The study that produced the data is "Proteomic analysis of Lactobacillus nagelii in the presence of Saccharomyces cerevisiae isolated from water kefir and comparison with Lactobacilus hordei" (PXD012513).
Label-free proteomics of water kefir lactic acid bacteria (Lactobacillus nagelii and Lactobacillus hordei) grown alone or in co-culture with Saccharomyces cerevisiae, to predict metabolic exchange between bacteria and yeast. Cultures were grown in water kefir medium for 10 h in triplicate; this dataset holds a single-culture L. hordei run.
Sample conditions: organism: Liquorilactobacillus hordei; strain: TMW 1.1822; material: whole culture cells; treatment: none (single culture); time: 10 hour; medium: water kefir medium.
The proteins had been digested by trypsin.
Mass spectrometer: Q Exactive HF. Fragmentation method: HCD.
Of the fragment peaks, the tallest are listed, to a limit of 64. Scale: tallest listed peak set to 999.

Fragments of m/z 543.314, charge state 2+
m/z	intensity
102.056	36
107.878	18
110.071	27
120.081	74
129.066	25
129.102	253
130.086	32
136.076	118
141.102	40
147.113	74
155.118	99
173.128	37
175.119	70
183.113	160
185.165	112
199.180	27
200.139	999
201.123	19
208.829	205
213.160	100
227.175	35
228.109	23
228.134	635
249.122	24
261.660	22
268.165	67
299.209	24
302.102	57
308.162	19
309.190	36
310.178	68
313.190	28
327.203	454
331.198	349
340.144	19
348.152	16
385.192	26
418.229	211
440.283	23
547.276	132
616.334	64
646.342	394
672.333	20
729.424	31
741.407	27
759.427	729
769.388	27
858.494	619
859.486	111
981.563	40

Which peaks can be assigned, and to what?
102.056 -> E immonium, 129.102 -> y1-18, 130.086 -> y1-17, 147.113 -> y1, 185.165 -> int. LV-28, 200.139 -> a2, 213.160 -> int. LV, 228.134 -> b2, 299.209 -> a3, 309.190 -> b3-18, 310.178 -> b3-17, 313.190 -> y3-18, 327.203 -> b3, 331.198 -> y3, 418.229 -> y4, 440.283 -> b4, 547.276 -> y5, 646.342 -> y6, 741.407 -> y7-18, 759.427 -> y7, 858.494 -> y8

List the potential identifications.
NLVIVESPSK (firm, 99%)

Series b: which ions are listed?
b2, b3 and b4.